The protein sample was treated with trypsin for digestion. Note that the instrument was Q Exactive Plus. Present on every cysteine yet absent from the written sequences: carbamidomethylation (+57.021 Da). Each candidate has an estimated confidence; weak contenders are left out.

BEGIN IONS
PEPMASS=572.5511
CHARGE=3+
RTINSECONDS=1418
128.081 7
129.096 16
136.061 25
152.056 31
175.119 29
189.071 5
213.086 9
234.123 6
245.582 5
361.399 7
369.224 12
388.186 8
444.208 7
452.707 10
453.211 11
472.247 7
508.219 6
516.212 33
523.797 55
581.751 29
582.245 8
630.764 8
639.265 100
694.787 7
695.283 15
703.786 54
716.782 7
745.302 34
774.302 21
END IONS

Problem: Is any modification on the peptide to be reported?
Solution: Yes. What should be reported: phosphorylation on T3.

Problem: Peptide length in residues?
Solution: 14 residues.

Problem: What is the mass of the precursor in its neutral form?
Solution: (m/z − 1.00728) × 3 = 1714.631 Da.

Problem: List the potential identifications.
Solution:
1) AGT(ph)EDEEEEEEGRR (confident)

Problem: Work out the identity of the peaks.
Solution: 175.119: y1+, 388.186: y6++, 452.707: y7++, 453.211: y7++ isotope, 581.751: y9++, 639.265: y10++, 694.787: y11-H2O++, 703.786: y11++, 745.302: y12-H3PO4++

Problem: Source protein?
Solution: Proteasome assembly chaperone 1 (PSMG1, O95456), residues 16 to 29.

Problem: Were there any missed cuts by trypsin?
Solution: Yes: after R13 (1 in all).